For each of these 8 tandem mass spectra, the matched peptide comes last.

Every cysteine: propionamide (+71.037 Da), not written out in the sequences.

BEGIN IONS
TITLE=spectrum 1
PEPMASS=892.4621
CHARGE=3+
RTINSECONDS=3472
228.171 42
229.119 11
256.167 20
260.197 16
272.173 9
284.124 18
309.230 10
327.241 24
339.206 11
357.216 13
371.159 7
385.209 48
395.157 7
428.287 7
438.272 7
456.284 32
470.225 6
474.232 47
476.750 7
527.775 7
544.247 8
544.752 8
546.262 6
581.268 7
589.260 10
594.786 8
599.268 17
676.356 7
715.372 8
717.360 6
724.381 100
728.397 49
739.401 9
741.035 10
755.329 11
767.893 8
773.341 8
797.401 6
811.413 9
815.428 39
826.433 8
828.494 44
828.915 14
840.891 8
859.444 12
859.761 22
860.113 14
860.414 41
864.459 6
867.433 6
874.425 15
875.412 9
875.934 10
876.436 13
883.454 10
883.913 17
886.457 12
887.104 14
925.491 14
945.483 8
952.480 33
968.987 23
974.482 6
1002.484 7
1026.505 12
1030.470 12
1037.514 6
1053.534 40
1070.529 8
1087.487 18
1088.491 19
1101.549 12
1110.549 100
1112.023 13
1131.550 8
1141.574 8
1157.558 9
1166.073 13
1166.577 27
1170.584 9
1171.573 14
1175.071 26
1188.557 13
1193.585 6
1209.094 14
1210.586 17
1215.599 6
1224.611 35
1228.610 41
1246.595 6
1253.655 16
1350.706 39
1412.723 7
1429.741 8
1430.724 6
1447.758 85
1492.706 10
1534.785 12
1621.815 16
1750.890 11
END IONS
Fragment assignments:
260.20	y2
728.40	y6
815.43	y7
952.48	y8
476.75	y8²⁺
1053.53	y9
1253.66	y11
1350.71	y12
1447.76	y13
724.38	y13²⁺
1534.79	y14
767.89	y14²⁺
1621.82	y15
811.41	y15²⁺
1750.89	y16
875.93	y16²⁺
968.99	y18²⁺
1026.51	y19²⁺
1110.55	y21²⁺
1175.07	y22²⁺
1224.61	y23²⁺
228.17	b2
327.24	b3
456.28	b4
739.40	b7
826.43	b8
925.49	b9
527.78	b10²⁺
1141.57	b11
1228.61	b12
974.48	b19²⁺
1429.74	y13-H2O
1430.72	y13-NH3
715.37	y13-H2O²⁺
867.43	y16-NH3²⁺
1101.55	y21-H2O²⁺
1166.07	y22-H2O²⁺
1215.60	y23-H2O²⁺
309.23	b3-H2O
438.27	b4-H2O
1037.51	b10-NH3
1210.59	b12-H2O
1492.71	b15-NH3
428.29	a4
886.46	parent-H2O³⁺
229.12	int(VE)
284.12	int(PAD)
339.21	int(KVE-H2O)
357.22	int(KVE)
371.16	int(PADS)
470.23	int(PADSV)
599.27	int(PADSVE)
876.44	y16²⁺ M+1
1166.58	y22-H2O²⁺ M+1
Putative peptide: VKVEPADSVESSPPSITHSPQNELK (confidence 0.99)
Calculated mass: 2674.3450 Da; Explained intensity: 65%; Precursor neutral mass: 2674.364 Da

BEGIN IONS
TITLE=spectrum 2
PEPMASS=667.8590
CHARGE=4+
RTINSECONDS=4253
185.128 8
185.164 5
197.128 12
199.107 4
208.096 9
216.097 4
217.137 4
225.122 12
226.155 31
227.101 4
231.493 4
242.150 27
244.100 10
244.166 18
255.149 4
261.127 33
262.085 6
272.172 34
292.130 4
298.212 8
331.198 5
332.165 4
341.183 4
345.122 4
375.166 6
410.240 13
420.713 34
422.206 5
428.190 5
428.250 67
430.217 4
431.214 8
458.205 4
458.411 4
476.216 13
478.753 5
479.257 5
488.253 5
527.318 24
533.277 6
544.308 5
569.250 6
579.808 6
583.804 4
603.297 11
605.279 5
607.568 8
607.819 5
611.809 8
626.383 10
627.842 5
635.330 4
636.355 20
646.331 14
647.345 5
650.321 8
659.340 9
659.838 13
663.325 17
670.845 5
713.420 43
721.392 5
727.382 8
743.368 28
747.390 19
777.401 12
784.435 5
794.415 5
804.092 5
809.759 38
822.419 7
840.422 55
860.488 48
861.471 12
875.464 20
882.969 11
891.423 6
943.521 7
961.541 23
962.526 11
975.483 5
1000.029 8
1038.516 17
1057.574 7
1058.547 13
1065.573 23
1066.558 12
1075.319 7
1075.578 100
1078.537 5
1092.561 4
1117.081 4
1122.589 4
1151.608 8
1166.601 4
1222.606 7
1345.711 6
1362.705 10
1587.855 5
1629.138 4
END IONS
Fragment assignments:
272.17	y2
488.25	y4
743.37	y7
840.42	y8
420.71	y8²⁺
1065.57	y10
533.28	y10²⁺
1166.60	y11
583.80	y11²⁺
670.85	y13²⁺
727.38	y14²⁺
882.97	y17²⁺
1000.03	y19²⁺
1117.08	y21²⁺
777.40	y22³⁺
809.76	y23³⁺
607.57	y23⁴⁺
242.15	b2
255.15	y2-NH3
822.42	y8-H2O
225.12	b2-NH3
663.33	int(PPFSPH)
607.82	y23⁴⁺ M+1
Putative peptide: LQPPFSPHPTLLSSTPKPPGTSEPR (confidence 0.99)
Calculated mass: 2667.4021 Da; Explained intensity: 29%; Precursor neutral mass: 2667.407 Da

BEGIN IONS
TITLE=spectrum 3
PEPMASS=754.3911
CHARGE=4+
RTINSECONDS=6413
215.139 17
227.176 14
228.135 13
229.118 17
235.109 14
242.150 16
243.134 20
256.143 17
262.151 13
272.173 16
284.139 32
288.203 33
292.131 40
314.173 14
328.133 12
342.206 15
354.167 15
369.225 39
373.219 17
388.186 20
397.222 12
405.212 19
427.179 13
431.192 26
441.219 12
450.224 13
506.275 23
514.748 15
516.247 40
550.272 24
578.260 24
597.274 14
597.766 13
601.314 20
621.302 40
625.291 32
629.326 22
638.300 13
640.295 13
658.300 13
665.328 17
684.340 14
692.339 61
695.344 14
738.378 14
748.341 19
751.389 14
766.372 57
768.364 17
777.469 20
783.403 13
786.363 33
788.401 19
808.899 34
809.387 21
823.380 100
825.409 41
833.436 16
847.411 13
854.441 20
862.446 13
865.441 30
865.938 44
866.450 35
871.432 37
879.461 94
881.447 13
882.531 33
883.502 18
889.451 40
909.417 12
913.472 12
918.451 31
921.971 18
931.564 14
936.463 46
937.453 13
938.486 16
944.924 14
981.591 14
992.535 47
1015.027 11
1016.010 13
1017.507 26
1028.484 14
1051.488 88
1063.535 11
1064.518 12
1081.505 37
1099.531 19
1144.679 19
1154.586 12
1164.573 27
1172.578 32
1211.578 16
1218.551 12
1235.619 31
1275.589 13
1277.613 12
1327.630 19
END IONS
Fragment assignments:
373.22	y3
601.31	y5
748.34	y6
847.41	y7
918.45	y8
1081.51	y9
1218.55	y10
1275.59	y11
638.30	y11²⁺
751.39	y13²⁺
808.90	y14²⁺
865.44	y15²⁺
921.97	y16²⁺
1015.03	y17²⁺
1063.54	y18²⁺
578.26	b5
788.40	b7
889.45	b8
1172.58	b10
684.34	y6-CH4SO
1017.51	y9-CH4SO
833.44	y15-CH4SO²⁺
913.47	y16-NH3²⁺
284.14	b3-H2O
871.43	b8-H2O
1154.59	b10-H2O
397.22	int(PWI)
431.19	int(PGFE)
865.94	y15²⁺ M+1
Putative peptide: FPGFEPLTPWILDLLGHYAVM(ox)NNPTR (confidence 0.99)
Calculated mass: 3013.5160 Da; Explained intensity: 27%; Precursor neutral mass: 3013.535 Da

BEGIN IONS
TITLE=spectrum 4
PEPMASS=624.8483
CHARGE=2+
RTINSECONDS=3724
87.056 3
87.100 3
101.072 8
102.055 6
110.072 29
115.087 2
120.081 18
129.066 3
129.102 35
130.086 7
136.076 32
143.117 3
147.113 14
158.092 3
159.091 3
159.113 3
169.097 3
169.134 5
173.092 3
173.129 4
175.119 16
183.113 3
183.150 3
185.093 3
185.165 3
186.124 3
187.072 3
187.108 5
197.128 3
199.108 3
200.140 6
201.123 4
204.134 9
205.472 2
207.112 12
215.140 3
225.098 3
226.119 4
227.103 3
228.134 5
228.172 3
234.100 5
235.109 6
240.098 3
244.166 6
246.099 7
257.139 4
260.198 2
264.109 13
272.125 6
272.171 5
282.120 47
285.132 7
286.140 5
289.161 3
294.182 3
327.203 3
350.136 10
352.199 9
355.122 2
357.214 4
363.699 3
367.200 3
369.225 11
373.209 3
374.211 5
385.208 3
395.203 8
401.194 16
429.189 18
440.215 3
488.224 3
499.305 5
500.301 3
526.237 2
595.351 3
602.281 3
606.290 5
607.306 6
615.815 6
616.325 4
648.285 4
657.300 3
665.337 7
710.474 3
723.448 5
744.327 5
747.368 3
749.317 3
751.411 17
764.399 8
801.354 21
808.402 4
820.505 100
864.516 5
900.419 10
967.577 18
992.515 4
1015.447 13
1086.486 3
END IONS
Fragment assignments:
175.12	y1
272.17	y2
369.23	y3
723.45	y7
820.51	y8
967.58	y9
282.12	b3
429.19	b4
526.24	b5
158.09	y1-NH3
352.20	y3-NH3
264.11	b3-H2O
401.19	a4
294.18	int(VPP)
110.07	immonium H
120.08	immonium F
Putative peptide: GSHFPVGVVPPR (confidence 0.99)
Calculated mass: 1247.6775 Da; Explained intensity: 40%; Precursor neutral mass: 1247.682 Da

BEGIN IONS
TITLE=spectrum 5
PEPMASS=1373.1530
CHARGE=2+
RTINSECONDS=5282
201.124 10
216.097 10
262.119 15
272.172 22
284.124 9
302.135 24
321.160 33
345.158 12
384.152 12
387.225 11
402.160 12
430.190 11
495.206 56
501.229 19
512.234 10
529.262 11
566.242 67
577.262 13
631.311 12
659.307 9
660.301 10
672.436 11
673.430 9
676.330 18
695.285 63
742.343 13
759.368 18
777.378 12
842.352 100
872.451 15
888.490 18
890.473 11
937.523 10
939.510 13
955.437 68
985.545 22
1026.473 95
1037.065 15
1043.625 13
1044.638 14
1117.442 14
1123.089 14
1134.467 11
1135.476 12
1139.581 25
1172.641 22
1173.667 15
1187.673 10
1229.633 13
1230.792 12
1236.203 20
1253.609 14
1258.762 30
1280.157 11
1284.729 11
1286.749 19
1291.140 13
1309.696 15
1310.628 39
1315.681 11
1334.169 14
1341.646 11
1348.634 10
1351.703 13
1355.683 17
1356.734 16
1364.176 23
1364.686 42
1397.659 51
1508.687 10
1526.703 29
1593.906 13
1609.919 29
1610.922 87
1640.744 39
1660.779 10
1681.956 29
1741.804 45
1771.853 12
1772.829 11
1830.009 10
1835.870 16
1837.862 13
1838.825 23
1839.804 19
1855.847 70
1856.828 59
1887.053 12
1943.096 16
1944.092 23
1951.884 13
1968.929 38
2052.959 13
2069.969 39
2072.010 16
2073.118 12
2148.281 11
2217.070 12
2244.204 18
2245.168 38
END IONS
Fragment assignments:
321.16	y2
495.21	y3
566.24	y4
695.29	y5
842.35	y6
955.44	y7
1026.47	y8
1139.58	y9
1253.61	y10
1310.63	y11
1397.66	y12
1526.70	y13
1640.74	y14
1741.80	y15
1855.85	y16
1968.93	y17
2069.97	y18
2217.07	y19
302.14	b3
529.26	b5
676.33	b6
777.38	b7
890.47	b8
1348.63	b12
1508.69	y13-H2O
1838.83	y16-NH3
1951.88	y17-NH3
2052.96	y18-NH3
284.12	b3-H2O
512.23	b5-NH3
659.31	b6-NH3
759.37	b7-H2O
872.45	b8-H2O
1772.83	b17-H2O
216.10	int(NT)
262.12	int(NF)
Putative peptide: VSDINFTLNTNESGNIALFEACCK (confidence 0.99)
Calculated mass: 2744.2786 Da; Explained intensity: 50%; Precursor neutral mass: 2744.291 Da

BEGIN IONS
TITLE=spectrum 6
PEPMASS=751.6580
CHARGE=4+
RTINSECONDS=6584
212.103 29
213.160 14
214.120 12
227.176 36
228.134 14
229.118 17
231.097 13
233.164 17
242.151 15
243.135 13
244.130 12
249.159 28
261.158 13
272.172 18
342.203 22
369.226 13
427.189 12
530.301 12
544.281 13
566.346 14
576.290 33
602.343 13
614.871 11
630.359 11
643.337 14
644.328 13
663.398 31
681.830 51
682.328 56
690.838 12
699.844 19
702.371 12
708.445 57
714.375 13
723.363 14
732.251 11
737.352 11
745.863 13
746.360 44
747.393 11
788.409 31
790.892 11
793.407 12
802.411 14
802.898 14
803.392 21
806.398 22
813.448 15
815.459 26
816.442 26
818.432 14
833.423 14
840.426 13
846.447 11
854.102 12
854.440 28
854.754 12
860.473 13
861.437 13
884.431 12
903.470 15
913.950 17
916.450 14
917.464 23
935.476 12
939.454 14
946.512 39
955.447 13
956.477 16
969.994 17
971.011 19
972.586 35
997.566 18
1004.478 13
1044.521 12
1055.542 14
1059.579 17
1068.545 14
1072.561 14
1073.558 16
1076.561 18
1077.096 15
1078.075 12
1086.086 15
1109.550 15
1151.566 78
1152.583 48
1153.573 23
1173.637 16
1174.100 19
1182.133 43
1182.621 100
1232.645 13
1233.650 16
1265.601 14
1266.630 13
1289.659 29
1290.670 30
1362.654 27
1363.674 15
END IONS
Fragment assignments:
272.17	y2
643.34	y5
806.40	y6
1151.57	y9
576.29	y9²⁺
1265.60	y10
1362.65	y11
681.83	y11²⁺
745.86	y13²⁺
802.41	y14²⁺
916.45	y16²⁺
1289.66	y22²⁺
242.15	b2
815.46	b7
946.51	b8
1059.58	b9
737.35	y13-NH3²⁺
793.41	y14-H2O²⁺
747.39	parent-NH3⁴⁺
342.20	int(LLD)
682.33	y11²⁺ M+1
Putative peptide: IQAIELFMLLDLLGAPNPTFYSHFPR (confidence 0.90)
Calculated mass: 3002.5728 Da; Explained intensity: 26%; Precursor neutral mass: 3002.603 Da

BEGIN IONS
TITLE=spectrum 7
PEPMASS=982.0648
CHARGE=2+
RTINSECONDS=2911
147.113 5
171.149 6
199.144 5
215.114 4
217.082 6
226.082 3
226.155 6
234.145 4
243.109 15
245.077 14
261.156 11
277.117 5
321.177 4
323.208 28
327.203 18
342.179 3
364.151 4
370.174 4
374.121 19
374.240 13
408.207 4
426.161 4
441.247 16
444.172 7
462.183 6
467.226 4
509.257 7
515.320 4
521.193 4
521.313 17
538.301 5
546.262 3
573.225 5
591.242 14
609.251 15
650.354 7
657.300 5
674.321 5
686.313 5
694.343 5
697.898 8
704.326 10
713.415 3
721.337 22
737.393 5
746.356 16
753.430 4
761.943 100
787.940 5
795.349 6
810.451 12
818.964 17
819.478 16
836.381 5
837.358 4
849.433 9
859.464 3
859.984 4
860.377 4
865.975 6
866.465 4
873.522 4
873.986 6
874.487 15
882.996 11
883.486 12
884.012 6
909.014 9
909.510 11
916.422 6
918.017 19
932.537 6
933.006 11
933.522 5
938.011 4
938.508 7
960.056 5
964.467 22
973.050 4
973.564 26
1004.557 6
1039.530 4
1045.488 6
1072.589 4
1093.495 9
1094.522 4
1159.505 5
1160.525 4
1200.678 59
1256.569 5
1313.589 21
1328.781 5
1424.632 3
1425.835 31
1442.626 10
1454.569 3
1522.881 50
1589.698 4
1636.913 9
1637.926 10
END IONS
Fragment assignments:
147.11	y1
515.32	y5
873.52	y8
1004.56	y9
1200.68	y11
1328.78	y12
1425.84	y13
713.42	y13²⁺
1522.88	y14
761.94	y14²⁺
1636.91	y15
818.96	y15²⁺
883.00	y16²⁺
932.54	y17²⁺
199.14	b2
327.20	b3
441.25	b4
538.30	b5
859.46	b16²⁺
909.01	b17²⁺
753.43	y14-NH3²⁺
810.45	y15-NH3²⁺
873.99	y16-H2O²⁺
874.49	y16-NH3²⁺
1072.59	b10-H2O
171.15	a2
973.05	parent-H2O²⁺
973.56	parent-NH3²⁺
215.11	int(QN-CO)
226.16	int(PK)
243.11	int(QN)
323.21	int(PPK)
342.18	int(VQN)
909.51	b17²⁺ M+1
1637.93	y15 M+1
Putative peptide: VVQNPPKPVMTTRPTAVK (confidence 0.99)
Calculated mass: 1962.1085 Da; Explained intensity: 51%; Precursor neutral mass: 1962.115 Da

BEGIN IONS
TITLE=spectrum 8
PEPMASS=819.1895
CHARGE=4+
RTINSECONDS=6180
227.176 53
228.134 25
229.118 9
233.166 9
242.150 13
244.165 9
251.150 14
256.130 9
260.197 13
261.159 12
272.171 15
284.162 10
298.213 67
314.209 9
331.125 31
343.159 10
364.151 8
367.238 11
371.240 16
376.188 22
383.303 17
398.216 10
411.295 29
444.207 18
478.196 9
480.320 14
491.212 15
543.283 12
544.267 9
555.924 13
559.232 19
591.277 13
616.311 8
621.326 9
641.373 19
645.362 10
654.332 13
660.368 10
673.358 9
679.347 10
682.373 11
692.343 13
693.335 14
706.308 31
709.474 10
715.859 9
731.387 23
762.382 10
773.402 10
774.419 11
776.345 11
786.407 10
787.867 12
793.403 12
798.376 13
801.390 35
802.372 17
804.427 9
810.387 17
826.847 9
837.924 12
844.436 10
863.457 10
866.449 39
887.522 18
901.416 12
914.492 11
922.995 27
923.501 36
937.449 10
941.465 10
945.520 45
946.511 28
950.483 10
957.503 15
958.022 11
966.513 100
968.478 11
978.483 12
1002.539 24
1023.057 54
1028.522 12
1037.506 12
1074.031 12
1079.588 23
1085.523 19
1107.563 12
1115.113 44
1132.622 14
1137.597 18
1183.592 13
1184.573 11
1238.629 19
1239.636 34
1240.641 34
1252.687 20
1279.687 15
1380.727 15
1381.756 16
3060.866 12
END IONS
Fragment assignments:
260.20	y2
641.37	y5
804.43	y6
1132.62	y9
1279.69	y10
1380.73	y11
331.13	b3
444.21	b4
543.28	b5
923.50	y15-H2O²⁺
950.48	b10-H2O
Putative peptide: SNEIVLPASGLVETELQLTFSLQYPHFLK (confidence 0.90)
Calculated mass: 3272.7333 Da; Explained intensity: 11%; Precursor neutral mass: 3272.729 Da

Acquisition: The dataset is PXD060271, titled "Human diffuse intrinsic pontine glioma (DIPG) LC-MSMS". The sample under study is from Homo sapiens. Protein digestion was performed with trypsin. Acquisition details: instrument Q Exactive HF, fragmentation HCD.